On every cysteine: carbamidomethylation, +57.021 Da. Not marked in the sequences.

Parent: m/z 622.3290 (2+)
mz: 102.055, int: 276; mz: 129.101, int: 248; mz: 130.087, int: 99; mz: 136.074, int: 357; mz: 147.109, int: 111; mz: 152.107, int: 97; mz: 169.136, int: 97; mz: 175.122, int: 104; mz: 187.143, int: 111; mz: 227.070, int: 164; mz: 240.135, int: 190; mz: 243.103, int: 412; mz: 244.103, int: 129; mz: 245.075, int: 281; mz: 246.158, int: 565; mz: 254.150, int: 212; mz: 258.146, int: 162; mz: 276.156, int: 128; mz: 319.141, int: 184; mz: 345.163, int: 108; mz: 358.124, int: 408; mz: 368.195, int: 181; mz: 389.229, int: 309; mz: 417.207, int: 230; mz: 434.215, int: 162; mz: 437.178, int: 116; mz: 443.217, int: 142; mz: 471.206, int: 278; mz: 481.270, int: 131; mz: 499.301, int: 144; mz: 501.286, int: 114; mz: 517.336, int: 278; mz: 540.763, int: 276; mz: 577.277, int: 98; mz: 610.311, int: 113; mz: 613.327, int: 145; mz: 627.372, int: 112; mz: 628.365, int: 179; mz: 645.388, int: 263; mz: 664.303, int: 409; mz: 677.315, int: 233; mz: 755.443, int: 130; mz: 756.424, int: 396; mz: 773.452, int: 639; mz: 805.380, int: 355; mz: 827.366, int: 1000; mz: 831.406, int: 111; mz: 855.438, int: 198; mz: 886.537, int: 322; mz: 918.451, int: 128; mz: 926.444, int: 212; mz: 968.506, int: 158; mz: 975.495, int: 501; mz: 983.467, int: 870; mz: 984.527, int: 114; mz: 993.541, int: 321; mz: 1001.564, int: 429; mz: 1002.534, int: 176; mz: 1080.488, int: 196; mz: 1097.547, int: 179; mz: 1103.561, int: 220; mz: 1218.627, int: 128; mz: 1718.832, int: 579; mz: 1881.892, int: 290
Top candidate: (+42.01)-AEDIQQKLEK (99%)
Elemental formula: C53H90N14O20 | Precursor error: -1.7 ppm | Bonds covered: 7 of 9 | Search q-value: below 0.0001 | Residues the ladder does not order: A1-E2, K7-L8
Peak annotations:
| m/z | ion |
|---|---|
| 276.156 | y(2)+ |
| 517.336 | y(4)+ |
| 645.388 | y(5)+ |
| 773.452 | y(6)+ |
| 886.537 | y(7)+ |
| 1001.564 | y(8)+ |
| 501.286 | y(8)++ |
| 358.124 | b(3)+ |
| 471.206 | b(4)+ |
| 968.506 | b(8)+ |
| 1097.547 | b(9)+ |
| 129.101 | y(1)-H2O+ |
| 130.087 | y(1)-NH3+ |
| 258.146 | y(2)-H2O+ |
| 628.365 | y(5)-NH3+ |
| 755.443 | y(6)-H2O+ |
| 756.424 | y(6)-NH3+ |
| 984.527 | y(8)-NH3+ |
| 540.763 | b(9)-NH3++ |
| 443.217 | a(4)+ |
| 613.327 | precursor-H2O++ |
| 102.055 | imm(E) |

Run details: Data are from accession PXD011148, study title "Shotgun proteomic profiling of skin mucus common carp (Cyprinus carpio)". Sample species: Cyprinus carpio. Experimental condition: material: skin mucus; treatment: Ichthyophthirius multifiliis exposure by cohabitation; time: 9 days post-exposure; group: exposed 9 days. The proteins had been digested by trypsin. MS/MS acquired on TripleTOF 5600.